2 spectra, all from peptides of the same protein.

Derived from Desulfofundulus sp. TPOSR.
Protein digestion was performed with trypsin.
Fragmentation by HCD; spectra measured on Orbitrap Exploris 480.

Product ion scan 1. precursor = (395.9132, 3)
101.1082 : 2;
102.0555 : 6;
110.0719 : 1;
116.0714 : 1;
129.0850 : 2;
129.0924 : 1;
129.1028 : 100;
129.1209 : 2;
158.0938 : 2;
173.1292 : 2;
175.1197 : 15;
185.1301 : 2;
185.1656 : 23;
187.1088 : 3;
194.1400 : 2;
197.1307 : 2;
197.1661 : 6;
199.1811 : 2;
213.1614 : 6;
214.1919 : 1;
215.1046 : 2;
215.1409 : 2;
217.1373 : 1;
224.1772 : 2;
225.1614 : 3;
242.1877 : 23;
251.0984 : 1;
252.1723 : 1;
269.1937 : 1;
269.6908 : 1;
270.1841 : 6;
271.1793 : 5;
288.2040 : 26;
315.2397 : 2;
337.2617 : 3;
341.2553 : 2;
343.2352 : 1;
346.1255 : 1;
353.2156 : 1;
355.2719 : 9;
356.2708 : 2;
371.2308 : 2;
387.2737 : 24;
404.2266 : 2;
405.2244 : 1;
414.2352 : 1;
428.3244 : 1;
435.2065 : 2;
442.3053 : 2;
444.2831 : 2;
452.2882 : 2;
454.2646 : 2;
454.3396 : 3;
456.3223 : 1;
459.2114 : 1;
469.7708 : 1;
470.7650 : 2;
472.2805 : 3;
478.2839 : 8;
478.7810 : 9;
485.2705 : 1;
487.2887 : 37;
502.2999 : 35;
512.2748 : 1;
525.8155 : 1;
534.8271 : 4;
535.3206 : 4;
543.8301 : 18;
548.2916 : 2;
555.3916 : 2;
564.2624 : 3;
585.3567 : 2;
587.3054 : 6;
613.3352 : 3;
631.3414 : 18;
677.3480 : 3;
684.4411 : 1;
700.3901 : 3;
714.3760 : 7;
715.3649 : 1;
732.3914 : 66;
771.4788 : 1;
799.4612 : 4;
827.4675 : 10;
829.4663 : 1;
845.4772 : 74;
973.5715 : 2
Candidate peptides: {"VLKITEDVLR": "99%"}
Marked peaks: imm(K) = 101.11; imm(E) = 102.06; y1-NH3 = 158.09; y1 = 175.12; a2 = 185.17; int(DV-CO) = 187.11; y3²⁺ = 194.14; int(IT-H2O) = 197.13; b2 = 213.16; int(LK-CO) = 214.19; int(DV) = 215.10; int(IT) = 215.14; int(LK) = 242.19; b5-H2O²⁺ = 269.19; y2-NH3 = 271.18; y2 = 288.20; b3 = 341.26; int(KIT) = 343.24; int(TED) = 346.13; int(LKI) = 355.27; y3 = 387.27; y7-H2O²⁺ = 414.24; b4 = 454.34; int(LKIT) = 456.32; int(ITED) = 459.21; int(KITE) = 472.28; y8-H2O²⁺ = 478.28; y8-NH3²⁺ = 478.78; y4-NH3 = 485.27; y8²⁺ = 487.29; y4 = 502.30; y9-H2O²⁺ = 534.83; y9-NH3²⁺ = 535.32; y9²⁺ = 543.83; b5 = 555.39; y5-H2O = 613.34; y5 = 631.34; y6-H2O = 714.38; y6-NH3 = 715.36; y6 = 732.39; b7 = 799.46; y7-H2O = 827.47; y7 = 845.48; y8 = 973.57

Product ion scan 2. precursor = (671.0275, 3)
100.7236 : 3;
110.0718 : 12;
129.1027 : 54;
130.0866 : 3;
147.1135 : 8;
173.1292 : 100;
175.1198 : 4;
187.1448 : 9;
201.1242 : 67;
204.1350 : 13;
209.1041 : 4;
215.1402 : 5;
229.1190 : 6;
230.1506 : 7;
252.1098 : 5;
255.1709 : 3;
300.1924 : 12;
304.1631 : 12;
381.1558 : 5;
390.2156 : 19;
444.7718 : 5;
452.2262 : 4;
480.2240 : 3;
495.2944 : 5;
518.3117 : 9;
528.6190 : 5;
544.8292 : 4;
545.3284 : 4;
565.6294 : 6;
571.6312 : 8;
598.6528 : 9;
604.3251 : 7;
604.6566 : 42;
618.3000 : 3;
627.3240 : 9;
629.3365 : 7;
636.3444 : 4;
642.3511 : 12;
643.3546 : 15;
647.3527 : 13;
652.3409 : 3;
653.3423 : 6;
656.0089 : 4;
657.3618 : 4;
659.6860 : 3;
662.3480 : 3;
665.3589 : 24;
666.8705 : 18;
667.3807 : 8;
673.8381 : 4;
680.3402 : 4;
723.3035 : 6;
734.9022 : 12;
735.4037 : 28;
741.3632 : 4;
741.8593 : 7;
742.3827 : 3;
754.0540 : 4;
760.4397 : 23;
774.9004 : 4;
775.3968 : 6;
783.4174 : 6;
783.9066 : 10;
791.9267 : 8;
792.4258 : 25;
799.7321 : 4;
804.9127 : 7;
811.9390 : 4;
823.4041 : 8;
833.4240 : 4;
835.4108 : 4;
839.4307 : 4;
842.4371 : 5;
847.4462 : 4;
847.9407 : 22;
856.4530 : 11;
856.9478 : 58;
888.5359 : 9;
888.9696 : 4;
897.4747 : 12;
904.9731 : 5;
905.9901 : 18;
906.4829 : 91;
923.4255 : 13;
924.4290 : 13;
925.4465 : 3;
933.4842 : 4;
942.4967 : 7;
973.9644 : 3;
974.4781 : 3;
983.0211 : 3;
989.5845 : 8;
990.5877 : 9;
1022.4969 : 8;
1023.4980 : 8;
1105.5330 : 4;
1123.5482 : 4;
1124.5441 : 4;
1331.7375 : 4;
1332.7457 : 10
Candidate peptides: {"SLVENHGGEVTKLEKWGK": "99%"}
Marked peaks: imm(H) = 110.07; y1-H2O = 129.10; y1-NH3 = 130.09; y1 = 147.11; a2 = 173.13; b2 = 201.12; y2 = 204.14; int(VE) = 229.12; int(TK) = 230.15; int(NH) = 252.11; b3 = 300.19; int(ENH) = 381.16; y3 = 390.22; y7²⁺ = 444.77; int(VENH) = 480.22; y8²⁺ = 495.29; y4 = 518.31; y9²⁺ = 544.83; y9²⁺ iso1 = 545.33; y16³⁺ = 604.33; y5 = 647.35; a6 = 652.34; y12-H2O²⁺ = 657.36; prec-NH3³⁺ = 665.36; b6 = 680.34; y13²⁺ = 734.90; y6 = 760.44; y14-NH3²⁺ = 783.42; y14²⁺ = 791.93; y15-H2O²⁺ = 847.45; y15-NH3²⁺ = 847.94; y15²⁺ = 856.45; y7 = 888.54; y16-NH3²⁺ = 897.47; b9 = 923.43; b9 iso1 = 924.43; y8 = 989.58; y8 iso1 = 990.59; b10 = 1022.50; b10 iso1 = 1023.50; b11-H2O = 1105.53; b11 = 1123.55; b11 iso1 = 1124.54; y12 = 1331.74

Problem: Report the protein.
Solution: Small ribosomal subunit protein bS6 (rpsF, A0A1M6D3X8, Desulfofundulus thermosubterraneus).

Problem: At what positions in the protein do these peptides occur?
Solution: SLVENHGGEVTKLEKWGK (28-45), VLKITEDVLR (78-87).

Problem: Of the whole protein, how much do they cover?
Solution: 28 of 95 residues (29%).